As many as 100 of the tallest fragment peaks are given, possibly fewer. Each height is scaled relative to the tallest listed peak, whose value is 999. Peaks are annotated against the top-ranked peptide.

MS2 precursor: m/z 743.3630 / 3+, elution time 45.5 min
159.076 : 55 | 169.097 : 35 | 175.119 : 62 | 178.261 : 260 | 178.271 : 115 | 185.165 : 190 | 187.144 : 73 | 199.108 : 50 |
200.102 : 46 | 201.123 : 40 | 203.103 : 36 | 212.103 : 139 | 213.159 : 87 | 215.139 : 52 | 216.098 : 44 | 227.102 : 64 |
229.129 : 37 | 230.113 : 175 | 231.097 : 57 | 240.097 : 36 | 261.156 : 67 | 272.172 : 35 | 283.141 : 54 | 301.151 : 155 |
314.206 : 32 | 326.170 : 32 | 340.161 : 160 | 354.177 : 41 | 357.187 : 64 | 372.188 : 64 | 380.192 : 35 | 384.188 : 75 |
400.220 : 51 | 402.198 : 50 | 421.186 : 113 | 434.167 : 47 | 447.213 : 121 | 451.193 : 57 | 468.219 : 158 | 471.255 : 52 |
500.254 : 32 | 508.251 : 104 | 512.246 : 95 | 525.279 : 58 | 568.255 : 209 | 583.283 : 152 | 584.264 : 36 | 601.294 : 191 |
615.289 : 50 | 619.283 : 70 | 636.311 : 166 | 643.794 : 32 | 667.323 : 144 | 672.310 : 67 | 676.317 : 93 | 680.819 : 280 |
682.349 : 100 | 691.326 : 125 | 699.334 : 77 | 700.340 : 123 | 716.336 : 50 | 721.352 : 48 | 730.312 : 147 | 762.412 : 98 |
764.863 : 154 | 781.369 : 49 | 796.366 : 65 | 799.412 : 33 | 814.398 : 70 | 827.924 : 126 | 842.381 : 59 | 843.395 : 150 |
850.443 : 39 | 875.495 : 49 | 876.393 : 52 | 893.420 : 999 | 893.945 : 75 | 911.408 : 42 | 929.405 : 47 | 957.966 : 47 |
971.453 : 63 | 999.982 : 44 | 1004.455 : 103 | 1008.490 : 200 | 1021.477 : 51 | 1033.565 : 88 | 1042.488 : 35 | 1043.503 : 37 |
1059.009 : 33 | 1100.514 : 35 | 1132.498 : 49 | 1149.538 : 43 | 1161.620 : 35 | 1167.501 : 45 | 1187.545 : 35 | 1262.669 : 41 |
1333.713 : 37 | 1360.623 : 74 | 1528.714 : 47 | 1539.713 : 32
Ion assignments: b2 (159.08); int(PA) (169.10); int(PE-CO) (199.11); int(QA) (200.10); b3-H2O (212.10); int(PE) (227.10); b3 (230.11); y2 (261.16); b4-H2O (283.14); b4 (301.15); int(PEV) (326.17); int(PNQ) (340.16); int(QQP) (354.18); int(AATQ) (372.19); int(PAPN) (380.19); b5-H2O (384.19); int(TQAV) (400.22); b5 (402.20); y3 (421.19); y7 2+ (447.21); int(PNQQ) (468.22); int(PAPNQ) (508.25); b6-H2O (512.25); y4 (568.26); b7-H2O (583.28); b7-NH3 (584.26); b7 (601.29); int(PAPNQQ) (636.31); y5 (667.32); y11-NH3 2+ (672.31); y11 2+ (680.82); b8-H2O (682.35); y12 2+ (716.34); y13 2+ (764.86); y6 (796.37); y14 2+ (814.40); b10-H2O (850.44); y7-NH3 (876.39); y7 (893.42); y18 2+ (999.98); y8-NH3 (1004.46); y8 (1021.48); y9 (1149.54); y11 (1360.62); y13 (1528.71)
Top hit: SAAATQAVPAPNQQPEVFC(cam)NK - confident, 99%
Modified residues: carbamidomethylation on C19 | Molecular formula: C95H150N28O32S | Precursor error: -0.9 ppm | Backbone bonds with an ion: 16 of 20 | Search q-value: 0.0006 | Protein: aldehyde dehydrogenase (NAD(+)) (ALDH2, A0A096N8X2) | Measured neutral mass: 2227.067 Da | Peptide ends: one end was not made by the enzyme | Order not shown by the fragments: S1-A2, Q6-A7, P11-N12, N20-K21

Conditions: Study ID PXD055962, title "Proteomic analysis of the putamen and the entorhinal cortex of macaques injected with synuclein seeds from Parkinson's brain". Sample conditions: organism: Papio (baboon). Digestion of the proteins employed trypsin. Spectra were recorded on Orbitrap Fusion Lumos using HCD fragmentation.